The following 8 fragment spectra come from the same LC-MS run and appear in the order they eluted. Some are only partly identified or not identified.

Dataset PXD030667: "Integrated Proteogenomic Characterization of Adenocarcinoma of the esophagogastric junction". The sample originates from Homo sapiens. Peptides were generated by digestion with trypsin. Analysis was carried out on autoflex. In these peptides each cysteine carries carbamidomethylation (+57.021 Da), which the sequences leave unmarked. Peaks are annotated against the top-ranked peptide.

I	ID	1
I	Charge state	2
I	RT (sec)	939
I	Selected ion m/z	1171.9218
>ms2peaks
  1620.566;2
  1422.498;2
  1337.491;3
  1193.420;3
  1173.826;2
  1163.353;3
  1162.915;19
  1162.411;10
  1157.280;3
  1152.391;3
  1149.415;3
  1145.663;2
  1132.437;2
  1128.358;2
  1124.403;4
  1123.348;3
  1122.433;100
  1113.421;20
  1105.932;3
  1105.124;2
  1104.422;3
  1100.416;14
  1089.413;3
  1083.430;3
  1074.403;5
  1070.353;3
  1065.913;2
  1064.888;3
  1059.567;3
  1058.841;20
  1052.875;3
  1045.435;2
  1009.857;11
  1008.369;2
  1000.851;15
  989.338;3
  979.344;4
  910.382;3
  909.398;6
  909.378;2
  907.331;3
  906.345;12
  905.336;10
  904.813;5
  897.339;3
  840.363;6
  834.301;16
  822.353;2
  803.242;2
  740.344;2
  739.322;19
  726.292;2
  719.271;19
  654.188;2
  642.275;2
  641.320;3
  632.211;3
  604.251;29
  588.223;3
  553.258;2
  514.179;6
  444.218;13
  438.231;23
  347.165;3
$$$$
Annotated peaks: none
Ranking: none found
Observed mass: 2341.829 Da

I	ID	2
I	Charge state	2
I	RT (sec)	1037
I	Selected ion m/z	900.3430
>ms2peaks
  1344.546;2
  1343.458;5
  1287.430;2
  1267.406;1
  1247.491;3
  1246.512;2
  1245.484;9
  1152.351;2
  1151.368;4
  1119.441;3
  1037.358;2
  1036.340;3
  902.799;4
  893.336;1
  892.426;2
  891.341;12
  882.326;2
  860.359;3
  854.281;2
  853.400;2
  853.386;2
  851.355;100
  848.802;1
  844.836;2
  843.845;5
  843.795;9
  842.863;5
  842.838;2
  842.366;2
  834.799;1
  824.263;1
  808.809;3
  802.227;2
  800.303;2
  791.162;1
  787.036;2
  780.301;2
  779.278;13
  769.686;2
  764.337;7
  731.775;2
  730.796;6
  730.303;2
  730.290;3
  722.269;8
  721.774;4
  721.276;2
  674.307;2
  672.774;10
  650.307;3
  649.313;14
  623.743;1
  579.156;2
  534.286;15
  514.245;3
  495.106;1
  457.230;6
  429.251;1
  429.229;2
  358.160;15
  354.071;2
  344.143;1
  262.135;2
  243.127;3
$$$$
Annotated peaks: none
Ranking: unidentified
Observed mass: 1798.671 Da

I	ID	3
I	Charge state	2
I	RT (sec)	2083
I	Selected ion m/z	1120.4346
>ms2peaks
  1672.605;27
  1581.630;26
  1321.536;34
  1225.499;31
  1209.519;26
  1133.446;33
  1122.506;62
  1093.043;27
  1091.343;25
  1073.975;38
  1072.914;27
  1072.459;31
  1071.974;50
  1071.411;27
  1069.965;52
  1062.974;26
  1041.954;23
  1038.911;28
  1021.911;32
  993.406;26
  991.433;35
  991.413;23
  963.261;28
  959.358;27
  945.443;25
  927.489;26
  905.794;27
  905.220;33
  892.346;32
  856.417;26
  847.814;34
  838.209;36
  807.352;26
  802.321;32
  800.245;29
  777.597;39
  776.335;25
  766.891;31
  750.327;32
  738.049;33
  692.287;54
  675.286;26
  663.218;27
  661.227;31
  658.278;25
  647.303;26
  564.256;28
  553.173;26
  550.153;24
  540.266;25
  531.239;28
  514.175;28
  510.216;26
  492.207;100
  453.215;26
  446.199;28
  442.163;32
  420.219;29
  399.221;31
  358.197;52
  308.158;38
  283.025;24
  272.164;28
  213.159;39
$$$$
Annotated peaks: none
Ranking: unidentified
Observed mass: 2238.855 Da

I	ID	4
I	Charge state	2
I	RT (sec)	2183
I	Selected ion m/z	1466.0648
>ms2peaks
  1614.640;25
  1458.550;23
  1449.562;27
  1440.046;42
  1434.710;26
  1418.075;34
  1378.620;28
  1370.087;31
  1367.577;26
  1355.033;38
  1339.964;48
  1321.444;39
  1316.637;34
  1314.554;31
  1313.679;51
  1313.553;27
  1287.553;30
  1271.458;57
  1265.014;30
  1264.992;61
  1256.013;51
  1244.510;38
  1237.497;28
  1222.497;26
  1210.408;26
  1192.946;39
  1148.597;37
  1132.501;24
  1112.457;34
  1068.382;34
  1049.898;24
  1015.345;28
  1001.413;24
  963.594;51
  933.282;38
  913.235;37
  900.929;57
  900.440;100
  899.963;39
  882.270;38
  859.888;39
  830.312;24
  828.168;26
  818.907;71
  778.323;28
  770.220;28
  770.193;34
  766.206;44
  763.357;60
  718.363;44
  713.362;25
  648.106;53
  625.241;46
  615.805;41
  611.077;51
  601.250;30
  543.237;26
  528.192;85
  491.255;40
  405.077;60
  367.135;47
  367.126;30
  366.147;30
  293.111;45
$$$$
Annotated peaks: none
Ranking: no peptide assigned
Observed mass: 2930.115 Da

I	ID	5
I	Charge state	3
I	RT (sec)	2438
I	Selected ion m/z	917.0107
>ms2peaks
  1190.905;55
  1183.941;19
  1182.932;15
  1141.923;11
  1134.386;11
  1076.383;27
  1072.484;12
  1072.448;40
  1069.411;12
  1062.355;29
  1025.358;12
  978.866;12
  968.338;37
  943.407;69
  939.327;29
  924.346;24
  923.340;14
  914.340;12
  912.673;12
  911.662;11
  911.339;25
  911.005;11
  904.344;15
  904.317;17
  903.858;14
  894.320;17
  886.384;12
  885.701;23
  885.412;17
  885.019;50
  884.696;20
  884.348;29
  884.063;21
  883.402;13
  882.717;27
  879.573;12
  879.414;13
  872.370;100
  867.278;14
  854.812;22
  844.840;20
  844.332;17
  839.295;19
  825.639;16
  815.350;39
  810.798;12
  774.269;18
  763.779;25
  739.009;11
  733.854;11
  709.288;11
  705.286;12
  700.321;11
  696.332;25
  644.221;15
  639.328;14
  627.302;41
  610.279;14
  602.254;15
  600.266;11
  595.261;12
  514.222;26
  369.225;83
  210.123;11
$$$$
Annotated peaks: none
Ranking: unknown
Observed mass: 2748.010 Da

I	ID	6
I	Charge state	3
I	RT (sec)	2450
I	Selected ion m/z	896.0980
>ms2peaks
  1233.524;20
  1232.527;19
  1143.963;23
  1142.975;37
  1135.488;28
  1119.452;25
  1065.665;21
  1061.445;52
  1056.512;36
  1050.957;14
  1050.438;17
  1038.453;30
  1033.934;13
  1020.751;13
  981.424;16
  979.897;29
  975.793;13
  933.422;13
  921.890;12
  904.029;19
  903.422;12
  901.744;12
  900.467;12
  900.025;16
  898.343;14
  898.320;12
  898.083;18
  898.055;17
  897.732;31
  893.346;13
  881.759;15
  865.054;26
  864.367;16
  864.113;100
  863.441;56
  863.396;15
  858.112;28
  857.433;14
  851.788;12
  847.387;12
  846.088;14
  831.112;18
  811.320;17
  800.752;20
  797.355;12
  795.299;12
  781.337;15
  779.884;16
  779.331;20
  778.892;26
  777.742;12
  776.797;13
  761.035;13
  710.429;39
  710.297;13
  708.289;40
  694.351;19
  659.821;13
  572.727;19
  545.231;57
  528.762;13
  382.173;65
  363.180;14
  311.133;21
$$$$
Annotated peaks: none
Ranking: no peptide assigned
Observed mass: 2685.272 Da

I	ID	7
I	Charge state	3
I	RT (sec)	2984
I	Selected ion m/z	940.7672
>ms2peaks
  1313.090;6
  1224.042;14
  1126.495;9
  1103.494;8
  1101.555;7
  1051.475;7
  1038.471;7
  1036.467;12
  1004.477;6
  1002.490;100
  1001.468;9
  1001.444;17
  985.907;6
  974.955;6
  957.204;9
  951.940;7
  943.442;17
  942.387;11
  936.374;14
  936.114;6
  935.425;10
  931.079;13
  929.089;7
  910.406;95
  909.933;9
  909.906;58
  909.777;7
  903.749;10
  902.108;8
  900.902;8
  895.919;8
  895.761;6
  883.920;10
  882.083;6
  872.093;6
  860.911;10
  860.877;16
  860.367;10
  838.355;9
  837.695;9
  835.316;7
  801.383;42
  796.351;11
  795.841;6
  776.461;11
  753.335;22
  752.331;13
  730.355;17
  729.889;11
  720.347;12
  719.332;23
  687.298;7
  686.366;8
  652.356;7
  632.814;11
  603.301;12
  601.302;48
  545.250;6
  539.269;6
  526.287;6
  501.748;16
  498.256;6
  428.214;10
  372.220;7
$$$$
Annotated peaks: none
Ranking: no peptide assigned
Observed mass: 2819.280 Da

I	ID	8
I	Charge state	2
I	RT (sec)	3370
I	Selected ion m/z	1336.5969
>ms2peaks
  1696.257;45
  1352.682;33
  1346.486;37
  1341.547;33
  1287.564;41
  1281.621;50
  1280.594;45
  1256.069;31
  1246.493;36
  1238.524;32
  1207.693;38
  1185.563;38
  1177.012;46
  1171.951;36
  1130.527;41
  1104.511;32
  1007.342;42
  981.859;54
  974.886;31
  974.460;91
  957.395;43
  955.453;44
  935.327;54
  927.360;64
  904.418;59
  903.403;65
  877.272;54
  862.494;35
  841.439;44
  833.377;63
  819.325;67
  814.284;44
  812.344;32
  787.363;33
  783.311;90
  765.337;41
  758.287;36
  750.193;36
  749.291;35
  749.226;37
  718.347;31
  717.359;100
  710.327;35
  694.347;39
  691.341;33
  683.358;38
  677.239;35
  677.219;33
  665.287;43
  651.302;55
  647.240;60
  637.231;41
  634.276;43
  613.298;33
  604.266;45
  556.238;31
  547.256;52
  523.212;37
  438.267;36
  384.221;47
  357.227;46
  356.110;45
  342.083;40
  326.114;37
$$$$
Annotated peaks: none
Ranking: no confident match
Observed mass: 2671.179 Da